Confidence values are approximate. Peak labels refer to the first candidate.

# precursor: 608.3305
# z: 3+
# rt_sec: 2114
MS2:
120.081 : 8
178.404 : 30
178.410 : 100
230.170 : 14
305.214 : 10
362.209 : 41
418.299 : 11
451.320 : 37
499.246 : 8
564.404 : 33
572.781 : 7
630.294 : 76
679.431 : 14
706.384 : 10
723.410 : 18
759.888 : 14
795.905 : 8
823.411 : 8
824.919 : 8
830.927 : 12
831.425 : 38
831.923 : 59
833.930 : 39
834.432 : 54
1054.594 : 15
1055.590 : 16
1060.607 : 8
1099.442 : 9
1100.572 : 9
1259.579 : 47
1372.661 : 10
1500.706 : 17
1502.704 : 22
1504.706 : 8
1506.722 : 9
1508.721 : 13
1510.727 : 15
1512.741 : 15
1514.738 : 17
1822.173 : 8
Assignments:
451.320,y1
564.404,y2
679.431,y3
1100.572,y6
723.410,b3
362.209,b3++
499.246,b5++
572.781,b6++
1259.579,b7
630.294,b7++
1372.661,b8
706.384,b3-NH3
120.081,Imm-F
305.214,intact tag
Top candidate: [TMTpro]-RFDC[Carbamidomethyl]NFDLK[TMTpro] [very high, 99%]
Calculated monoisotopic mass: 1821.9693 Da | Error: +0.2 ppm | Bonds covered: 5 of 8 | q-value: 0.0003 | Protein match: E3 ubiquitin-protein ligase RNF167 (RNF167, Q9H6Y7) | Location: 89-97 | Stretches of unproven order: R1-D3, C4-N5

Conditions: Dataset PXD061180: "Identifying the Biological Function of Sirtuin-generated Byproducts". The sample was sourced from Homo sapiens. Recorded for this sample: strain: HCT116; material: cell lysate; extract: soluble fraction after 48-58 °C heat gradient; multiplexed treatments: water control, O-acetyl-ADP-ribose, ADP-ribose, nicotinamide, NAD, AMP (1 mM each). Protease for the digest: trypsin. Fragmentation by HCD; spectra measured on Orbitrap Fusion Lumos.